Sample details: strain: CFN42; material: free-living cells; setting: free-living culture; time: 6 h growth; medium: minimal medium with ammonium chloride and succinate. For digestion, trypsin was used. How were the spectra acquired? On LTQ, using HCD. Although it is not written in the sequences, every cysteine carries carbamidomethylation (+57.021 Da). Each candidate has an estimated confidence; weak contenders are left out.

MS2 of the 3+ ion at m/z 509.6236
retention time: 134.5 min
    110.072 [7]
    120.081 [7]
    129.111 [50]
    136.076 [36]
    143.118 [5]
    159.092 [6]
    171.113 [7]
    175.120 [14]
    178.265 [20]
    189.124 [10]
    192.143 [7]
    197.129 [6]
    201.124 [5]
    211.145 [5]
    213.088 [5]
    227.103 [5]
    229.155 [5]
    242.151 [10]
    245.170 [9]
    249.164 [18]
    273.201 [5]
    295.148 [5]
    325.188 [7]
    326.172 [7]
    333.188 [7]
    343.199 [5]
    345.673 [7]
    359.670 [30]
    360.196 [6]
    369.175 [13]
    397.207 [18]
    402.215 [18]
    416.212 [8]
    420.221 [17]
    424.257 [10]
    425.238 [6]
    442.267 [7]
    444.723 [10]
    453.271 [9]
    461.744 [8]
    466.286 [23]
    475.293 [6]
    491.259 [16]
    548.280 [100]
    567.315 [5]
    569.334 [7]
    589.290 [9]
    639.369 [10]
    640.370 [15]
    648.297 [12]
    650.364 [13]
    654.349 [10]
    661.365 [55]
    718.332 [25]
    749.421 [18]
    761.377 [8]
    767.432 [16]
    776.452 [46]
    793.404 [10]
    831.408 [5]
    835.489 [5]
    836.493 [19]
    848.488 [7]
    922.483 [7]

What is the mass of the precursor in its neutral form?
Neutral mass: 1525.849 Da; formula: (m/z − 1.00728) × 3.

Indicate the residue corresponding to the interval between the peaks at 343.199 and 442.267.
The spacing of 99.068 matches valine (V), whose residue mass is 99.068.

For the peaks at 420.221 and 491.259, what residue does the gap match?
With a residue mass of 71.037, alanine (A) matches the gap of 71.038.

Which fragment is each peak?
548.28: y6
661.37: y7
402.22: y4-H2O
749.42: b7-H2O
420.22: y4
767.43: b7
491.26: y5
175.12: y1
424.26: b4-H2O
654.35: b6
242.15: b2
848.49: b8-H2O
442.27: b4
333.19: y3
326.17: b3-NH3
325.19: b3-H2O
425.24: b4-NH3
343.20: b3

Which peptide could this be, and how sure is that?
  LQTVPDLVLGASSAR, 0.98

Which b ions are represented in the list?
b2, b3, b4, b6 and b7.

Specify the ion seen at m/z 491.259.
m/z 491.259 is due to y5, that is, the last 5 residues (ASSAR), charge 1+.